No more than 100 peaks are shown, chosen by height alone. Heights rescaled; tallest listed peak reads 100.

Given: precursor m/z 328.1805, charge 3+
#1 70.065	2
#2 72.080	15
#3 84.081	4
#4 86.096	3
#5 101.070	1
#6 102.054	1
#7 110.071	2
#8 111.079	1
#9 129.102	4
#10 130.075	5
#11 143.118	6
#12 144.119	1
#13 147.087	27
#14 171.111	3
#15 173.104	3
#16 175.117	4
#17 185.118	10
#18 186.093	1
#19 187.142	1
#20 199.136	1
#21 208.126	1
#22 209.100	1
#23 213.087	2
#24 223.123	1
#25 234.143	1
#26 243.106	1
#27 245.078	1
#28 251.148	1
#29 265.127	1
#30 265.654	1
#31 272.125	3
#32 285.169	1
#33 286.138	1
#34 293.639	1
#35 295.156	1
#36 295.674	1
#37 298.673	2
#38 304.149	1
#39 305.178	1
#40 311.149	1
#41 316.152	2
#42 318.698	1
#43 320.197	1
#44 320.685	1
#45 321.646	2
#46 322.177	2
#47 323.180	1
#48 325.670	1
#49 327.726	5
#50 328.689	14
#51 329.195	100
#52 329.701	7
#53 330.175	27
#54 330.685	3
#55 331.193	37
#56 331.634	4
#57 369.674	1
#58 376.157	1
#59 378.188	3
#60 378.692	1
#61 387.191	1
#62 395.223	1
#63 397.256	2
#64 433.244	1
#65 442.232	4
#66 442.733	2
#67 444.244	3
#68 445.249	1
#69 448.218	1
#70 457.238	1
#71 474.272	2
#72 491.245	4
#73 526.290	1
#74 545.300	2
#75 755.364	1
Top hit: VKNDELHK [90%]
Modified residues: none | Chemical formula: C42H71N13O14 | Calculated mass: 981.5243 Da | Mass error: -4.7 ppm | Matched intensity: 14% | Backbone bonds with an ion: 4 of 7 | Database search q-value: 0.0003 | Taxon: Methylotuvimicrobium alcaliphilum | Order not fixed by the main ion series: N3-D4, L6-K8
Ions assigned: {"72.080": "immonium V", "84.081": "immonium K-NH3", "86.096": "immonium L/I", "102.054": "immonium E", "110.071": "immonium H", "129.102": "y1-H2O", "293.639": "b5++", "295.156": "y7+++", "322.177": "parent-H2O+++", "369.674": "y6-NH3++", "378.188": "y6++", "378.692": "y6++ isotope", "397.256": "y3", "442.232": "y7++", "442.733": "y7++ isotope", "457.238": "b4", "526.290": "y4", "755.364": "y6"}

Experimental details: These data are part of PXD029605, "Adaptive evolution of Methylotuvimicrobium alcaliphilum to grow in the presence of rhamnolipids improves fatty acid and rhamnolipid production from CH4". The sample material stems from Methylotuvimicrobium alcaliphilum 20Z. Batch cultures in 10 ml Pi medium (3% NaCl) under methane:air at 30°C; cells harvested at 24 and 48 h, stored at −80°C; whole-proteome digestion and LC-MS/MS per published protocol; label-free NSAF quantification. Sample details: material: cells; medium: Pi medium with methane. Enzymatic digestion was performed using trypsin. Recorded on 6550 iFunnel Q-TOF LC/MS.